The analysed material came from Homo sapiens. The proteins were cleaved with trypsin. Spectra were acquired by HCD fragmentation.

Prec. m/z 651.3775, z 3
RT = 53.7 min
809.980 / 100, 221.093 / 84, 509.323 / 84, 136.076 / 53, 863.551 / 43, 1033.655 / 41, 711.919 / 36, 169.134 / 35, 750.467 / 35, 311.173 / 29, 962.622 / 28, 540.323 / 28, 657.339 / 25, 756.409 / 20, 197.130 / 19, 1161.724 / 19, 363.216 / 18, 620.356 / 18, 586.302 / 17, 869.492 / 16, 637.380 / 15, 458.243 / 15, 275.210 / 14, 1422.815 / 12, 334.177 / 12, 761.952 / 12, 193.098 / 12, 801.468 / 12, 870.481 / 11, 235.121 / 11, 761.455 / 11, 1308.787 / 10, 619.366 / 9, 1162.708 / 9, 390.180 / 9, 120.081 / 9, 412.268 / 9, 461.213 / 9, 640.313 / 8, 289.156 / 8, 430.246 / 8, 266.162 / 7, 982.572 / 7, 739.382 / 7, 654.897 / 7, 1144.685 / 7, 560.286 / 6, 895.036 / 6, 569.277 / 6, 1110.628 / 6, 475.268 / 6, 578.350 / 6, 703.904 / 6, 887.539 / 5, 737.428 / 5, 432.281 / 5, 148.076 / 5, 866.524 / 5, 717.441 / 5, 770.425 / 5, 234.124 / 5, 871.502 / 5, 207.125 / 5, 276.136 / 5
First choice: YGLPVNFQAVLLQPHKK
Posterior probability: 99%
PTMs: none; Theoretical neutral mass: 1951.1044 Da; Precursor mass error: +3.2 ppm; Share of listed intensity explained: 82%; Backbone bonds with an ion: 15 of 16; Measured neutral mass: 1951.111 Da
Assignments:
809.980 / 100 (y14(2+)), 221.093 / 84 (b2), 509.323 / 84 (y4), 136.076 / 53 (imm Y), 863.551 / 43 (y7), 1033.655 / 41 (y9), 711.919 / 36 (y12(2+)), 169.134 / 35 (int. PV-28), 750.467 / 35 (y6), 311.173 / 29 (int. PVN), 962.622 / 28 (y8), 540.323 / 28 (y14(3+)), 657.339 / 25 (int. PVNFQA), 756.409 / 20 (unknown), 197.130 / 19 (int. PV), 1161.724 / 19 (y10), 363.216 / 18 (int. PHK), 620.356 / 18 (y5-17), 586.302 / 17 (int. PVNFQ), 869.492 / 16 (unknown), 637.380 / 15 (y5), 458.243 / 15 (int. PVNF), 275.210 / 14 (y2), 1422.815 / 12 (unknown), 334.177 / 12 (b3), 761.952 / 12 (y13(2+) M+1), 193.098 / 12 (a2), 801.468 / 12 (y14-17(2+)), 870.481 / 11 (unknown), 235.121 / 11 (int. PH), 761.455 / 11 (y13(2+)), 1308.787 / 10 (y11), 619.366 / 9 (unknown), 1162.708 / 9 (unknown), 390.180 / 9 (int. NFQ), 120.081 / 9 (imm F), 412.268 / 9 (y3), 461.213 / 9 (unknown), 640.313 / 8 (unknown), 289.156 / 8 (unknown), 430.246 / 8 (unknown), 266.162 / 7 (int. HK), 982.572 / 7 (unknown), 739.382 / 7 (unknown), 654.897 / 7 (y11(2+)), 1144.685 / 7 (y10-17), 560.286 / 6 (unknown), 895.036 / 6 (y16(2+)), 569.277 / 6 (unknown), 1110.628 / 6 (unknown), 475.268 / 6 (unknown), 578.350 / 6 (unknown), 703.904 / 6 (unknown), 887.539 / 5 (unknown), 737.428 / 5 (unknown), 432.281 / 5 (y7(2+)), 148.076 / 5 (unknown), 866.524 / 5 (y15(2+)), 717.441 / 5 (unknown), 770.425 / 5 (unknown), 234.124 / 5 (unknown), 871.502 / 5 (unknown), 207.125 / 5 (int. PH-28), 276.136 / 5 (int. FQ)